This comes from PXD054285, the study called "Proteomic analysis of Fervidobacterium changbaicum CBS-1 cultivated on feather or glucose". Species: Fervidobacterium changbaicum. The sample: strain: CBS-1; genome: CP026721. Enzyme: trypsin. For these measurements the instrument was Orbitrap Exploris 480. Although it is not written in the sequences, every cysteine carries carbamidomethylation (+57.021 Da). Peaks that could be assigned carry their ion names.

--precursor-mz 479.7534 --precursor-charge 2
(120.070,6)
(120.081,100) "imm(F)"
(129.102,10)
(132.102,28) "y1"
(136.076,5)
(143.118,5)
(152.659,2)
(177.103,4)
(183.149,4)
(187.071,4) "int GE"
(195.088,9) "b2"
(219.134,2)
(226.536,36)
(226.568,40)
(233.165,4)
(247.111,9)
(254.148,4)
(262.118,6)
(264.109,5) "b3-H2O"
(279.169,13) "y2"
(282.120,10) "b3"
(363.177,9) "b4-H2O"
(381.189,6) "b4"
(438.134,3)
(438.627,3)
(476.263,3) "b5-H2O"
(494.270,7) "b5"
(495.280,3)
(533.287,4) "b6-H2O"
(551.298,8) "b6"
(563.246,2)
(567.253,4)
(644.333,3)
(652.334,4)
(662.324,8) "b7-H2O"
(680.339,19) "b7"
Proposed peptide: GHSVLGEFL
Est. probability: 99%
Modifications: none
Molecular formula: C44H67N11O13
Calculated mass: 957.4920 Da
Mass error: +0.3 ppm
Protein match: PH domain-containing protein (CBS1_06660, A0ABX5QSU2)
Location: 96-104
Organism: Fervidobacterium changbaicum
Precursor neutral mass: 957.492 Da